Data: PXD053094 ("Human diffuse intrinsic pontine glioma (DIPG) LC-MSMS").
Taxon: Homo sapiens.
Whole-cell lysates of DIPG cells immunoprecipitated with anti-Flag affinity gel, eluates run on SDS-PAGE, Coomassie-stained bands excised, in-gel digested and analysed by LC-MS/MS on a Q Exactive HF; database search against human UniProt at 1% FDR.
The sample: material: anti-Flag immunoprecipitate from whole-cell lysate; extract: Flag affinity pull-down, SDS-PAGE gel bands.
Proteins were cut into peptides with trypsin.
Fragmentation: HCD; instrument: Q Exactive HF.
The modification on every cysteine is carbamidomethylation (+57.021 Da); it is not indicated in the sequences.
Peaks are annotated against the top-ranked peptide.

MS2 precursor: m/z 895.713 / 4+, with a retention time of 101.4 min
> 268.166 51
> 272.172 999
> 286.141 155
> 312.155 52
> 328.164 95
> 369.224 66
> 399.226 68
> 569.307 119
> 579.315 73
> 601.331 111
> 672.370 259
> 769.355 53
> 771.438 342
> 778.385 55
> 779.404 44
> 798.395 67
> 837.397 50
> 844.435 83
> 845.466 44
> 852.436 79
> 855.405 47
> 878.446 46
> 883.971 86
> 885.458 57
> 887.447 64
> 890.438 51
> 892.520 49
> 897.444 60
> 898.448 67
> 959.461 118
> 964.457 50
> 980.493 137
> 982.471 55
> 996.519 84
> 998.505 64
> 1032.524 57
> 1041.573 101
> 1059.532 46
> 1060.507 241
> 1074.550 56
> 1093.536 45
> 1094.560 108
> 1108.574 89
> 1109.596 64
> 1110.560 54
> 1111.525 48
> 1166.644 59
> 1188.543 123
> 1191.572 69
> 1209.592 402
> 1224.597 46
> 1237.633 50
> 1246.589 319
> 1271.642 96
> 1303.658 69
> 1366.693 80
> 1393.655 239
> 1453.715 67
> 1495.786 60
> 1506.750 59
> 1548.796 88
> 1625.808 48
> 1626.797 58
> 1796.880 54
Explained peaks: {"268.166": "int. PLG", "272.172": "y_2+", "286.141": "int. STP", "312.155": "int. PVD", "399.226": "int. STPL", "579.315": "int. PLGPVD", "601.331": "y_5+", "672.370": "y_6+", "771.438": "y_7+", "852.436": "b_8+", "883.971": "y_17++", "898.448": "b_17-H2O++", "1041.573": "y_10+", "1094.560": "b_10+", "1191.572": "b_11-H2O+", "1209.592": "b_11+", "1303.658": "y_12+", "1453.715": "b_13+", "1625.808": "b_15+", "1626.797": "b_15+ isotope"}
Possible identities:
1. SLTAGWHVELDPFTASTPLGPVDFGNVVATLDPR | good
PTMs: none
Elemental formula: C163H247N41O50
Calculated mass: 3578.8045 Da
Explained intensity: 48%
Backbone bonds with an ion: 12 of 33
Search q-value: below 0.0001
Source protein: Glutaminyl-peptide cyclotransferase-like protein (QPCTL, Q9NXS2)
Residues: 125-158
Species: Homo sapiens
Observed mass: 3578.823 Da
Order not fixed by the main ion series: S1-V8, E9-L10, P12-F13, T14-A15, S16-T17, P18-V22, D23-F24, G25-V27, T30-D32, P33-R34